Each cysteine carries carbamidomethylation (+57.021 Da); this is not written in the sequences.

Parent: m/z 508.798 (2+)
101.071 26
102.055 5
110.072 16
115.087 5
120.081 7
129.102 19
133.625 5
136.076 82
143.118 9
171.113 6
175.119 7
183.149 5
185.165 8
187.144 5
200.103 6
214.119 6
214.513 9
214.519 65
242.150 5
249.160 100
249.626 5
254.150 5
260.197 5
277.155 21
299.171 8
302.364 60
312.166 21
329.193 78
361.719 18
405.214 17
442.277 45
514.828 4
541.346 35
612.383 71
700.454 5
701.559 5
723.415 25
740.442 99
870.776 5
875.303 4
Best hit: YIQAVIPGR - confident
Backbone bonds with an ion: 6 of 8
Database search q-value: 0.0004
Specificity: one end was not made by the enzyme
Residues whose order the peaks leave open: Y1-I2, P7-G8
Labelled peaks: 101.071 -> immonium Q | 136.076 -> immonium Y | 143.118 -> int(AV-CO) | 171.113 -> int(AV) | 175.119 -> y1 | 200.103 -> int(QA) | 242.150 -> int(IQ) | 249.160 -> a2 | 277.155 -> b2 | 299.171 -> int(QAV) | 312.166 -> y3-NH3 | 329.193 -> y3 | 405.214 -> b3 | 442.277 -> y4 | 541.346 -> y5 | 612.383 -> y6 | 723.415 -> y7-NH3 | 740.442 -> y7

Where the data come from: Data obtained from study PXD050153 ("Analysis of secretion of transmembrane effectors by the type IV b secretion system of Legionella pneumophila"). The sample originates from Legionella pneumophila. The digesting enzyme was trypsin. Fragmentation by HCD; spectra measured on Q Exactive.